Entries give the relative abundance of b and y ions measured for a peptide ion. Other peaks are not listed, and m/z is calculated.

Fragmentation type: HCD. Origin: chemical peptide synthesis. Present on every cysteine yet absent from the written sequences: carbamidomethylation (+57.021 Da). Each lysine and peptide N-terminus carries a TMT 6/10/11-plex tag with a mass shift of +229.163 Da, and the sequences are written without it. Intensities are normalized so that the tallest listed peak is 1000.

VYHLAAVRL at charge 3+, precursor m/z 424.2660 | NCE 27
[132.102, 30] <y1>
[265.176, 10] <y5²⁺>
[315.184, 790] <b3²⁺>
[321.719, 20] <y6²⁺>
[329.239, 100] <b1>
[371.726, 190] <b4²⁺>
[387.271, 20] <y3>
[390.248, 20] <y7²⁺>
[407.245, 90] <b5²⁺>
[442.763, 30] <b6²⁺>
[458.309, 330] <y4>
[492.302, 630] <b2>
[529.346, 1000] <y5>
[629.361, 500] <b3>
[642.430, 350] <y6>

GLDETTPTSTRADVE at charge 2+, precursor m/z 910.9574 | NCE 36
[148.060, 20] <y1>
[247.129, 40] <y2>
[287.192, 200] <b1>
[400.276, 160] <b2>
[515.303, 760] <b3>
[589.294, 30] <y5>
[644.345, 210] <b4>
[690.342, 40] <y6>
[694.865, 160] <b11²⁺>
[730.383, 40] <b12²⁺>
[745.393, 180] <b5>
[777.374, 40] <y7>
[787.897, 1000] <b13²⁺>
[837.431, 120] <b14²⁺>
[846.441, 560] <b6>
[975.474, 200] <y9>
[1044.541, 60] <b8>
[1076.522, 70] <y10>
[1131.573, 30] <b9>
[1177.570, 100] <y11>
[1232.621, 10] <b10>
[1306.612, 200] <y12>
[1421.639, 40] <y13>
[1534.723, 10] <y14>

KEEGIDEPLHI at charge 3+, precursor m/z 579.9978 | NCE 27
[269.161, 460] <y2>
[358.739, 30] <b2²⁺>
[382.245, 10] <y3>
[423.260, 30] <b3²⁺>
[479.298, 70] <y4>
[508.313, 20] <b5²⁺>
[565.827, 490] <b6²⁺>
[608.340, 50] <y5>
[630.348, 390] <b7²⁺>
[678.874, 220] <b8²⁺>
[735.416, 1000] <b9²⁺>
[803.946, 10] <b10²⁺>

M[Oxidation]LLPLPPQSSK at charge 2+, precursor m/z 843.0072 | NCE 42
[376.276, 240] <y1>
[377.206, 480] <b1>
[388.229, 80] <y5²⁺>
[436.756, 200] <y6²⁺>
[463.308, 200] <y2>
[490.290, 310] <b2>
[550.340, 250] <y3>
[603.374, 190] <b3>
[678.398, 110] <y4>
[700.427, 10] <b4>
[775.451, 370] <y5>
[813.511, 30] <b5>
[872.504, 1000] <y6>
[985.588, 40] <y7>
[1082.641, 100] <y8>
[1195.725, 10] <y9>

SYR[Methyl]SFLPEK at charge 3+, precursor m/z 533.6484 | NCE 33
[301.689, 430] <y3²⁺>
[317.202, 10] <b1>
[325.695, 90] <b3²⁺>
[358.231, 50] <y4²⁺>
[369.211, 60] <b4²⁺>
[376.276, 230] <y1>
[442.745, 100] <b5²⁺>
[480.266, 20] <b2>
[499.287, 200] <b6²⁺>
[505.318, 140] <y2>
[547.813, 20] <b7²⁺>
[602.371, 1000] <y3>
[612.335, 90] <b8²⁺>
[641.871, 20] <y8²⁺>
[715.455, 60] <y4>
[737.414, 20] <b4>
[862.524, 50] <y5>
[884.483, 10] <b5>
[949.556, 30] <y6>
[997.567, 60] <b6>

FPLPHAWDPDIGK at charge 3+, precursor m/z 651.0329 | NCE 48
[376.276, 90] <y1>
[377.239, 630] <b1>
[411.247, 70] <b5²⁺>
[433.297, 240] <y2>
[474.291, 190] <b2>
[546.381, 170] <y3>
[587.375, 1000] <b3>
[661.408, 50] <y4>
[684.428, 20] <b4>
[758.461, 110] <y5>
[821.487, 10] <b5>

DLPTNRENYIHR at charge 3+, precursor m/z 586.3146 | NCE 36
[175.119, 930] <y1>
[312.178, 120] <y2>
[345.197, 450] <b1>
[425.262, 100] <y3>
[458.281, 620] <b2>
[463.766, 70] <b6²⁺>
[494.260, 30] <y7²⁺>
[528.288, 60] <b7²⁺>
[551.281, 20] <y8²⁺>
[555.334, 30] <b3>
[585.309, 270] <b8²⁺>
[588.325, 130] <y4>
[601.805, 30] <y9²⁺>
[650.331, 210] <y10²⁺>
[656.382, 150] <b4>
[666.841, 620] <b9²⁺>
[702.368, 240] <y5>
[706.873, 1000] <y11²⁺>
[723.383, 490] <b10²⁺>
[770.425, 140] <b5>
[791.912, 400] <b11²⁺>
[831.411, 270] <y6>
[1101.555, 60] <y8>
[1332.675, 60] <b9>
[1445.759, 50] <b10>

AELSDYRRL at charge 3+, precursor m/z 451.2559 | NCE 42
[132.102, 40] <y1>
[222.656, 30] <y3²⁺>
[288.203, 130] <y2>
[301.207, 470] <b1>
[304.187, 1000] <y4²⁺>
[361.701, 10] <y5²⁺>
[405.217, 90] <y6²⁺>
[430.250, 950] <b2>
[461.759, 30] <y7²⁺>
[526.280, 20] <y8²⁺>
[543.334, 150] <b3>
[607.367, 20] <y4>
[630.366, 60] <b4>
[745.393, 180] <b5>